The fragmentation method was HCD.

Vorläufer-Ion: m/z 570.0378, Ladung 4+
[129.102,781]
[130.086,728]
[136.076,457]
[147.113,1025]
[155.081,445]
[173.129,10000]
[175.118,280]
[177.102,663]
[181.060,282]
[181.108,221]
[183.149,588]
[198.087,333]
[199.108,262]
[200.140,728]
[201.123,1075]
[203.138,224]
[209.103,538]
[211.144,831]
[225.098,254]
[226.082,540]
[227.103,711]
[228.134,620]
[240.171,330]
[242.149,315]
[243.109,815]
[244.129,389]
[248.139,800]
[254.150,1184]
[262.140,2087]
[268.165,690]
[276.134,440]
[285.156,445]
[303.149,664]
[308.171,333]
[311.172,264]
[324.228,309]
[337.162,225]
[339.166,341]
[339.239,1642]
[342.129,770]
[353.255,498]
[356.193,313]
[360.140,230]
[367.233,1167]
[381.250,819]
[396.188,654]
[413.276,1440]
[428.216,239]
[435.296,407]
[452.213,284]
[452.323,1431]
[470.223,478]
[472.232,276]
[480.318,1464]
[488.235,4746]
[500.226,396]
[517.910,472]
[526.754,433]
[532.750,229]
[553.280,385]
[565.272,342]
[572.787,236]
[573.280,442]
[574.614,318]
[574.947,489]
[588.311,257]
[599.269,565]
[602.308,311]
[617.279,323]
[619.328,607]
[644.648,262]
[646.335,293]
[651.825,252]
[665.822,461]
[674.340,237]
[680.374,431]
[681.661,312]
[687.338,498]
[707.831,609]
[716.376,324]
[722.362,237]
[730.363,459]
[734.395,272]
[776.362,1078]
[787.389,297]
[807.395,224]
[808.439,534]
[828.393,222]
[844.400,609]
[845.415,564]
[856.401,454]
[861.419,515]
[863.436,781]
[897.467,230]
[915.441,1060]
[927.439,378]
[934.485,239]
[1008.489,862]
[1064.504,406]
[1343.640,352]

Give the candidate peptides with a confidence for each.
1) SLQNLGIHAGAYHANLEPEDK 0.99

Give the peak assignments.
y(1)-H2O at 129.10 | y(1)-NH3 at 130.09 | imm Y at 136.08 | y(1) at 147.11 | a(2) at 173.13 | HA-CO internal at 181.11 | EP-CO internal at 199.11 | NL-CO internal at 200.14 | b(2) at 201.12 | HA internal at 209.10 | EP internal at 227.10 | NL internal at 228.13 | LQ internal at 242.15 | QN internal at 243.11 | y(2)-H2O at 244.13 | y(2) at 262.14 | NLG internal at 285.16 | GIH internal at 308.17 | b(3)-H2O at 311.17 | HAGA internal at 337.16 | PED internal at 342.13 | LQN internal at 356.19 | ANLE internal at 428.22 | y(4)-H2O at 470.22 | y(13)(3+) at 472.23 | y(4) at 488.24 | y(14)(3+) at 517.91 | y(9)(2+) at 526.75 | y(16)(3+) at 574.61 | y(16)(3+) 13C at 574.95 | y(5)-H2O at 599.27 | y(5) at 617.28 | y(13)(2+) at 707.83 | y(6) at 730.36 | y(14)(2+) at 776.36 | y(7) at 844.40 | y(16)(2+) at 861.42 | y(8) at 915.44 | b(19)(2+) at 1008.49 | y(12) at 1343.64